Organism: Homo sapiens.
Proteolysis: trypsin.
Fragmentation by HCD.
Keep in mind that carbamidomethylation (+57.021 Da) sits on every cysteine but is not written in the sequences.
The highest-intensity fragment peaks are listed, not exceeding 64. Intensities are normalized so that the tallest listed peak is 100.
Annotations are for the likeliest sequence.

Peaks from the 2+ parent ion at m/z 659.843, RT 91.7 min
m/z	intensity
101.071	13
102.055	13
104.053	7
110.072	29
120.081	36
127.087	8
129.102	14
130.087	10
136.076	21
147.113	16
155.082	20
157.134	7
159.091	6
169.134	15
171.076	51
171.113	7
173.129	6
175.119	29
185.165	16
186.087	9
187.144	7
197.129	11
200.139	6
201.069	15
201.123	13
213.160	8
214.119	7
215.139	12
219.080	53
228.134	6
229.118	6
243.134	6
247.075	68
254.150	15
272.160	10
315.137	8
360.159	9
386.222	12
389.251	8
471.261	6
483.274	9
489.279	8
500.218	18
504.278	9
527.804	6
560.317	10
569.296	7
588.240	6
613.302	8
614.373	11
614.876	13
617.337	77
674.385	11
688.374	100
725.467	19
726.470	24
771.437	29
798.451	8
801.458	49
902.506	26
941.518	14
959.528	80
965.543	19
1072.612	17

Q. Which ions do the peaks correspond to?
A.
y(1) 175.119
y(4) 489.279
y(5) 560.317
y(6) 617.337
y(7) 688.374
y(8) 801.458
y(9) 902.506
y(10) 959.528
y(11) 1072.612
b(2) 247.075
b(3) 360.159
y(10)-H2O 941.518
y(11)-H2O^2 527.804
b(5)-H2O 500.218
b(6)-H2O 613.302
a(2) 219.080
LG internal 171.113
SL-CO internal 173.129
AN internal 186.087
TL-CO internal 187.144
TL-H2O internal 197.129
SL internal 201.123
TL internal 215.139
LGT-H2O internal 254.150
LGT internal 272.160
imm. M 104.053

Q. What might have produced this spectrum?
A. N[Deamidated]MLGTLAGANSLR (very strong, 99%)

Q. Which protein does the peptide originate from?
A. Plakophilin-1 (PKP1, Q13835), residues 729 to 741.

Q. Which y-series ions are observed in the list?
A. y1, y4, y5, y6, y7, y8, y9, y10 and y11.

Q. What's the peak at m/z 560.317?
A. m/z 560.317 is labelled y(5), which refers to the last 5 residues (ANSLR), charge 1+.

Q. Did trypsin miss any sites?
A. None were missed.